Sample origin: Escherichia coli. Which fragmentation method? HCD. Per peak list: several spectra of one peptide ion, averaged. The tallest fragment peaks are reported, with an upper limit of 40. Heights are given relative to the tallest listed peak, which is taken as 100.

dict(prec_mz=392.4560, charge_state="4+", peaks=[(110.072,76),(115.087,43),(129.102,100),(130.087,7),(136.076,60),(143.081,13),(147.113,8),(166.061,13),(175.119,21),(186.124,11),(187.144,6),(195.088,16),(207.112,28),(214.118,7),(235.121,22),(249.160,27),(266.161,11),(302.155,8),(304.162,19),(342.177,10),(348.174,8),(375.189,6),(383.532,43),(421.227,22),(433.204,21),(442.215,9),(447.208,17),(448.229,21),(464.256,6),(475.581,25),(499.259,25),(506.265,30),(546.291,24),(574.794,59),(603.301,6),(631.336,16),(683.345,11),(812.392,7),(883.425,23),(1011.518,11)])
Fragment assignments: 175.119 y1 +R, 304.162 y2 +E, 433.204 y3 +E, 546.291 y4 +L, 683.345 y5 +H, 342.177 y5++, 812.392 y6 +E, 883.425 y7 +A, 442.215 y7++, 1011.518 y8 +K, 506.265 y8++, 574.794 y9++ +H, 383.532 y9+++, 631.336 y10++ +I, 421.227 y10+++, 475.581 y11+++ +Y, 499.259 y12+++ +A, 143.081 b2 +AA, 115.087 a2, 266.161 int(HK), 110.072 Imm-H, 136.076 Imm-Y
Sequences that fit:
* AAYIHKAEHLEER (0.99)
Chemical formula: C69H107N21O21; Calculated mass: 1565.7950 Da; Explained intensity: 65%; Bond coverage: 12 of 12; Order not fixed by the main ion series: none